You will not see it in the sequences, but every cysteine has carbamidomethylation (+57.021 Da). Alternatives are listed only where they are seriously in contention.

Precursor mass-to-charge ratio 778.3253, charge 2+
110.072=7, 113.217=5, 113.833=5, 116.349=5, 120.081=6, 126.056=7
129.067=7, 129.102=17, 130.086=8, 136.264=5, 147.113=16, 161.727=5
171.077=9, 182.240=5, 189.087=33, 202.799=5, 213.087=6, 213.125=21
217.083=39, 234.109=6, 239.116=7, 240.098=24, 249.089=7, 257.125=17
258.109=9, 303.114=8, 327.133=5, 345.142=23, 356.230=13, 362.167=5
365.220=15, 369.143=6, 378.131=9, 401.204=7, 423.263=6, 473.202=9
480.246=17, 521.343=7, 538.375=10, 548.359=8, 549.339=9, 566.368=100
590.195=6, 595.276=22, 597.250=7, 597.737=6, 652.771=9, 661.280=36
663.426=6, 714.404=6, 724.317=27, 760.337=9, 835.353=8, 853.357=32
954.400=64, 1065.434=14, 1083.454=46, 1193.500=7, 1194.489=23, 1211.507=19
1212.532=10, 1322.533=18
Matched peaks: 147.113 y1 +K, 365.220 y3 +FA, 480.246 y4 +D, 595.276 y5 +D, 724.317 y6 +E, 853.357 y7 +E, 954.400 y8 +T, 1083.454 y9 +E, 1211.507 y10 +Q, 217.083 b2 +SE, 345.142 b3 +Q, 473.202 b4 +Q, 129.102 y1-H2O, 130.086 y1-NH3, 835.353 y7-H2O, 1065.434 y9-H2O, 1193.500 y10-H2O, 1194.489 y10-NH3, 597.250 y10-H2O 2+, 597.737 y10-NH3 2+, 1322.533 y11-NH3, 661.280 y11-H2O 2+, 327.133 b3-H2O, 189.087 a2, 240.098 internal EQ-H2O, 257.125 internal QQ, 258.109 internal EQ, 378.131 internal DDF, 120.081 imm. F
Top candidate: SEQQETEEDDFAK
Confidence in the match: 99%
Modifications: none
Formula: C63H94N16O30
Mass error: +2.5 ppm
Share of listed intensity explained: 63%
Bond coverage: 10 of 12
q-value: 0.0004
Species: Danio rerio
Precursor neutral mass: 1554.636 Da

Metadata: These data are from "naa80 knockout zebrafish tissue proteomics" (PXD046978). The biological source of the sample is Danio rerio. Protein digestion was performed with trypsin. The spectra come from Orbitrap Exploris 480, and fragmentation was by HCD.